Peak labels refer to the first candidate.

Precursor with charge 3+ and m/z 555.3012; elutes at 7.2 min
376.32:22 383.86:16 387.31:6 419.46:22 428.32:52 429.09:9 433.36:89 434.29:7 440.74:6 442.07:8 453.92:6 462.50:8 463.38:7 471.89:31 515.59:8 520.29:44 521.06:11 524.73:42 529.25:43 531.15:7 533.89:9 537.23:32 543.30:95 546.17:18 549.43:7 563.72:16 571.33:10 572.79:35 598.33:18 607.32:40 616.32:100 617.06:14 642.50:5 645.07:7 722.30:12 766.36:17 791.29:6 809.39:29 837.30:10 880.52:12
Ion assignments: 376.32 -> y1 +K(tmt), 433.36 -> y2 +G, 520.29 -> y3 +S, 607.32 -> y4 +S, 722.30 -> y5 +D, 809.39 -> y6 +S, 880.52 -> y7 +A, 440.74 -> y7^2, 524.73 -> y9^2 +PA, 428.32 -> b6^2, 471.89 -> b7^2 +S, 529.25 -> b8^2 +D, 572.79 -> b9^2 +S, 645.07 -> b11^2 +SG, 791.29 -> y6-H2O, 598.33 -> b3-H2O, 766.36 -> b5-H2O, 563.72 -> b9-H2O^2, 616.32 -> b3 or b10^2, 549.43 -> precursor-H2O^3, 434.29 -> y2 13C
Sequences that fit:
1. EEK(tmt)PAASDSSGK(tmt) - high
Molecular formula: C64[13C]8H120N16[15N]2O26
Calculated monoisotopic mass: 1662.8830 Da
Precursor mass error: -0.8 ppm
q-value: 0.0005
Source protein: TFG protein (Tfg, Q9Z1A1)
Location: 145-156
Precursor neutral mass: 1662.882 Da
Residues whose order the peaks leave open: E1-K3, P4-A5

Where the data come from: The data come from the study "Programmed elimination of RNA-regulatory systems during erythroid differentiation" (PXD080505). The study's record names Homo sapiens and Mus musculus. Conditions of this sample: material: sorted blood reticulocytes; method: TMT multiplexed, SPS-MS3 with FAIMS; fraction: BPRP fraction 05. Cleavage enzyme: trypsin. Fragmentation: CID. Fragments were measured at unit resolution, so match them within 0.5 m/z.